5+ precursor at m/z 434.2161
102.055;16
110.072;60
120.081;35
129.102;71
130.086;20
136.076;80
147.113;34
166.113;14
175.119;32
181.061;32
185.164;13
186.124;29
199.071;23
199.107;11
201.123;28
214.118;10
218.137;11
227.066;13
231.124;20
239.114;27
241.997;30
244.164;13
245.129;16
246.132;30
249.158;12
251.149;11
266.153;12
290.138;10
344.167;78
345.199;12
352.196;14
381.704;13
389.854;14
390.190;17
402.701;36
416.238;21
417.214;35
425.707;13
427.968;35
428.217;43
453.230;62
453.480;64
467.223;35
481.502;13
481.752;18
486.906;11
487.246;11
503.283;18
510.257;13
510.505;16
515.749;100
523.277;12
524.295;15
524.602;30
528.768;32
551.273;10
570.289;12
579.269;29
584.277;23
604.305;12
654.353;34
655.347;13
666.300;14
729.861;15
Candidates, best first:
1) EDITHIYKHPEGSEAERR, 99%
Modified residues: none
Molecular formula: C92H143N29O32
Precursor error: -0.6 ppm
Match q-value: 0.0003
Annotated peaks: 102.055 a1; 110.072 immonium H; 136.076 immonium Y; 166.113 y2^2; 175.119 y1; 227.066 b2-H2O; 266.153 y4^2; 344.167 y9^3; 352.196 int. ITH; 389.854 y10^3; 390.190 y10^3 isotope; 402.701 y7^2; 467.223 y8^2; 486.906 y12^3; 515.749 y9^2; 524.602 y13^3; 570.289 y14^3; 584.277 y10^2; 729.861 y12^2

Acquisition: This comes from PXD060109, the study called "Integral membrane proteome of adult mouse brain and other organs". The sample was prepared from Mus musculus. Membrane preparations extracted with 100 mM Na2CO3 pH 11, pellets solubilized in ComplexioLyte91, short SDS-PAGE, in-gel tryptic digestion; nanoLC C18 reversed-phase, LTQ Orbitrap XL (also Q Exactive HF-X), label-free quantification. Conditions of this sample: genotype: wild type; material: spleen; extract: integral membrane fraction (carbonate-extracted); time: adult. Digestion was done with trypsin.